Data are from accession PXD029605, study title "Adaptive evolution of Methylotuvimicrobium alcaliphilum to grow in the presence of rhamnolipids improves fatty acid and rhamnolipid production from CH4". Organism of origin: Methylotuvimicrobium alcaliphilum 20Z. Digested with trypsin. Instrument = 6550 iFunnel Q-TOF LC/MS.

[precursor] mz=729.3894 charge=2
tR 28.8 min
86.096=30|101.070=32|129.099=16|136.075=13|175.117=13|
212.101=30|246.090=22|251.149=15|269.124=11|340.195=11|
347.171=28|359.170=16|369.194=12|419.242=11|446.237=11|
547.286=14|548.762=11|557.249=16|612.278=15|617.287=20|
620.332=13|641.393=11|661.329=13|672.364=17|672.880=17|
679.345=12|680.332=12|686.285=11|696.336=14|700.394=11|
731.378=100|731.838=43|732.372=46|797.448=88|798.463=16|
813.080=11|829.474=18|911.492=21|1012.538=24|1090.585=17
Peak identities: [(797.448, "y7"), (101.070, "imm(Q)"), (86.096, "imm(L/I)"), (347.171, "b3"), (1012.538, "y9"), (911.492, "y8"), (547.286, "b5"), (661.329, "b6"), (620.332, "y11²⁺"), (175.117, "y1"), (700.394, "y6"), (446.237, "b4")]
ID: FAQVTNPPLDSIR, 0.99
Molecular formula: C65H104N18O20
Monoisotopic mass: 1456.7674 Da
Share of listed intensity explained: 35%
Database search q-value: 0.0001
Protein: Glutamate synthase (NADPH) (glt, G4T1W0)
Location: 517-529
Organism: Methylotuvimicrobium alcaliphilum
Neutral mass: 1456.764 Da
Residues the ladder does not order: F1-A2, P8-I12
Probable second peptide in the scan: NPGVNFTSPGAGIVK [z=2] - b2 212.101, b3 269.124, y7 641.393, y9 829.474, y11 1090.585